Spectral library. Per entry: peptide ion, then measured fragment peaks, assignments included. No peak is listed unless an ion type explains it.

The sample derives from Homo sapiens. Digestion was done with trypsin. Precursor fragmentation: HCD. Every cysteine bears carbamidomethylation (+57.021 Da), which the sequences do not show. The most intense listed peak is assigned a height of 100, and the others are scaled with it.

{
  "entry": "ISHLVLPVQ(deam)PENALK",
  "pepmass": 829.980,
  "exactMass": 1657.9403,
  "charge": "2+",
  "peaks": {"129.102": [38, "y1-H2O"], "130.086": [15, "y1-NH3"], "147.113": [19, "y1"], "169.134": [7, "internal PV-CO"], "173.128": [40, "a2"], "183.149": [6, "internal LP-CO"], "197.128": [6, "internal PV"], "201.123": [35, "b2"], "211.144": [6, "internal LP"], "225.098": [16, "internal SH"], "251.150": [19, "internal HL"], "320.171": [25, "b3-H2O"], "326.170": [5, "internal PVQ(deam)"], "338.182": [71, "b3"], "341.144": [6, "internal PEN"], "423.271": [8, "a4"], "437.250": [21, "internal SHLV"], "445.278": [7, "y4"], "451.266": [51, "b4"], "522.340": [16, "a5"], "550.337": [57, "b5"], "663.415": [31, "b6"], "671.372": [54, "y6"], "800.417": [14, "y7"], "979.510": [6, "y9-NH3"], "996.540": [100, "y9"], "1109.622": [46, "y10"], "1208.701": [31, "y11"], "1321.781": [15, "y12"]}
}
Certainty: high, 90%

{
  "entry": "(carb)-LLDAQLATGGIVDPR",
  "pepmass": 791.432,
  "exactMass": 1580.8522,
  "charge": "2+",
  "peaks": {"200.103": [2, "internal AQ"], "228.134": [2, "internal GGI"], "229.117": [2, "internal LD"], "255.144": [2, "y2-NH3"], "270.180": [8, "b2"], "272.171": [100, "y2"], "300.154": [4, "internal LDA"], "313.185": [2, "internal AQL"], "315.129": [5, "internal DAQ"], "385.207": [19, "b3"], "387.197": [5, "y3"], "428.212": [7, "internal LDAQ"], "456.244": [20, "b4"], "486.265": [2, "y4"], "584.302": [10, "b5"], "656.370": [6, "y6"], "680.364": [2, "b6-NH3"], "697.386": [16, "b6"], "713.390": [15, "y7"], "768.423": [5, "b7"], "814.440": [18, "y8"], "867.462": [2, "y9-H2O"], "869.467": [2, "b8"], "885.475": [25, "y9"], "908.483": [1, "b9-H2O"], "980.550": [1, "y10-H2O"], "983.514": [1, "b10"], "998.560": [15, "y10"], "1109.589": [2, "y11-NH3"], "1126.607": [8, "y11"], "1197.661": [3, "y12"], "1312.681": [4, "y13"]}
}
Certainty: very high, 99%

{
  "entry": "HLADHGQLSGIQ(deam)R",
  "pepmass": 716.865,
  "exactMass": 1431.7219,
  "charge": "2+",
  "peaks": {"175.119": [41, "y1"], "223.155": [73, "a2"], "251.150": [100, "b2"], "304.178": [26, "b3-H2O"], "322.187": [14, "b3"], "437.214": [39, "b4"], "498.766": [15, "y9^2"], "546.278": [10, "a5"], "561.302": [18, "y5"], "574.273": [11, "b5"], "582.789": [8, "y11-H2O^2"], "591.796": [22, "y11^2"], "639.334": [9, "y12-H2O^2"], "648.336": [29, "y12^2"], "674.379": [10, "y6"], "707.863": [26, "precursor-H2O^2"], "708.363": [32, "precursor-H2O^2 13C"], "759.353": [5, "b7"], "802.436": [5, "y7"], "859.462": [57, "y8"], "872.441": [5, "b8"], "996.521": [87, "y9"], "1111.547": [42, "y10"], "1182.584": [94, "y11"], "1258.610": [5, "b12"], "1295.675": [16, "y12"]}
}
Certainty: very high, 99%

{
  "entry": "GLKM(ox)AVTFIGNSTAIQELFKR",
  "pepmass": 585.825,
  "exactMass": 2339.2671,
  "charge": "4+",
  "peaks": {"60.045": [3, "Imm-S"], "72.081": [21, "Imm-V"], "74.061": [5, "Imm-T"], "84.045": [3, "Imm-E-H2O"], "84.081": [2, "Imm-K-NH3"], "86.097": [100, "Imm-L/I"], "87.056": [3, "Imm-N"], "102.055": [3, "Imm-E"], "120.081": [31, "Imm-F"], "143.118": [5, "a2"], "157.133": [3, "internal AI-CO"], "171.113": [3, "b2"], "175.118": [5, "y1"], "185.128": [4, "internal AI"], "201.123": [5, "internal VT"], "221.128": [5, "internal TF-CO"], "233.164": [8, "internal FI-CO"], "249.123": [4, "internal TF"], "261.159": [3, "internal FI"], "450.280": [2, "y3"], "502.794": [3, "y8^2"], "517.284": [4, "b5"], "553.323": [4, "y9^2"], "563.362": [3, "y4"], "596.831": [3, "y10^2"], "597.330": [3, "y10^2 13C"], "616.344": [3, "b6"], "653.856": [3, "y11^2"], "673.856": [4, "y12-NH3^2"], "682.368": [16, "y12^2"], "692.408": [3, "y5"], "738.907": [4, "y13^2"], "739.412": [4, "y13^2 13C"], "820.463": [5, "y6"], "864.457": [2, "b8"]}
}
Certainty: very high, 99%